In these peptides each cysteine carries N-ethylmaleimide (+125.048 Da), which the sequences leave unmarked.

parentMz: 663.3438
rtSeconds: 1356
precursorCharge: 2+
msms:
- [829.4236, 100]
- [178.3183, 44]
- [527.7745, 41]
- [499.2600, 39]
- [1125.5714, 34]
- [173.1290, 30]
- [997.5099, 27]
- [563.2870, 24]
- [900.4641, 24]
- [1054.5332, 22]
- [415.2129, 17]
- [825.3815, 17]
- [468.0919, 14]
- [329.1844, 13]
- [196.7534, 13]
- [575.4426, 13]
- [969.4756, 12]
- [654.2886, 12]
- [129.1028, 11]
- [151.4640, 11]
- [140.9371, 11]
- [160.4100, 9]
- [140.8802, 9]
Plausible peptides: {"TVAGPAPTQSPGSR": 0.90}
Theoretical neutral mass: 1324.6735 Da; Cleavages seen: 5 of 13; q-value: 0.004; Cleavage: one end was not made by the enzyme; Order not shown by the fragments: T1-V2, P7-R14
Peak identities: a2 at 173.13; b4 at 329.18; y8(2+) at 415.21; y10(2+) at 499.26; y11(2+) at 527.77; y12(2+) at 563.29; y8 at 829.42; y9 at 900.46; y10 at 997.51; y11 at 1054.53; y12 at 1125.57

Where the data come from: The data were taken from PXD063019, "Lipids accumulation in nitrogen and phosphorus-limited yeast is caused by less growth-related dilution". Species in the dataset: Yarrowia lipolytica and Rhodotorula toruloides. Experimental condition: strain: IFO0880; material: cells; method: label-free data-dependent acquisition, Orbitrap Fusion Lumos. The peptides come from proteins digested with trypsin. Frag. method: HCD.